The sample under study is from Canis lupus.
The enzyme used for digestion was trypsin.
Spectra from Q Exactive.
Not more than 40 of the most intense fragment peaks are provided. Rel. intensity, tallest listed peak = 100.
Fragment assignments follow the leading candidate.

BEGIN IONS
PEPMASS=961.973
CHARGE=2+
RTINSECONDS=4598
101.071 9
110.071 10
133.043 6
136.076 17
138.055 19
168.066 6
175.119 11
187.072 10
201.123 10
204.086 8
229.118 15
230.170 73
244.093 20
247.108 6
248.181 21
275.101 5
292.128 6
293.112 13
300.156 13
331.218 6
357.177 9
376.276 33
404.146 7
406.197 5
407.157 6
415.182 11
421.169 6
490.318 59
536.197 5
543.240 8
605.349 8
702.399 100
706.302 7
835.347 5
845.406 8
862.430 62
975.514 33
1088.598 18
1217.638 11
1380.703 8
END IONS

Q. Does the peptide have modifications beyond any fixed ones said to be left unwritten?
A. Yes, list carbamidomethylation on C10 and a TMT 6/10/11-plex tag on K14.

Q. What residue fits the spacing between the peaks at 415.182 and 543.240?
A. The residue matching the gap of 128.058 is glutamine (Q), residue mass 128.059.

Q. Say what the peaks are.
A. 376.276 y1 | 490.318 y2 | 605.349 y3 | 702.399 y4 | 862.430 y5 | 975.514 y6 | 1088.598 y7 | 1217.638 y8 | 1380.703 y9 | 187.072 b2 | 300.156 b3 | 415.182 b4 | 543.240 b5 | 706.302 b6 | 835.347 b7 | 845.406 y5-NH3 | 201.123 int DL-CO | 229.118 int DL | 244.093 int DQ | 275.101 int YE-H2O | 292.128 int QY | 293.112 int YE | 357.177 int LDQ | 406.197 int YEL | 407.157 int DQY | 421.169 int QYE | 536.197 int DQYE | 101.071 imm. Q | 133.043 imm. C(cam) | 136.076 imm. Y | 230.170 intact tag

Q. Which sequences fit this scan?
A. ADLDQYELLC(cam)PDNK(tmt), almost certain, 99%

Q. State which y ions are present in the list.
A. y1, y2, y3, y4, y5, y6, y7, y8 and y9.

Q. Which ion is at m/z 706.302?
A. The peak at m/z 706.302 is the ion b6, which here means the first 6 residues (ADLDQY), charge 1+.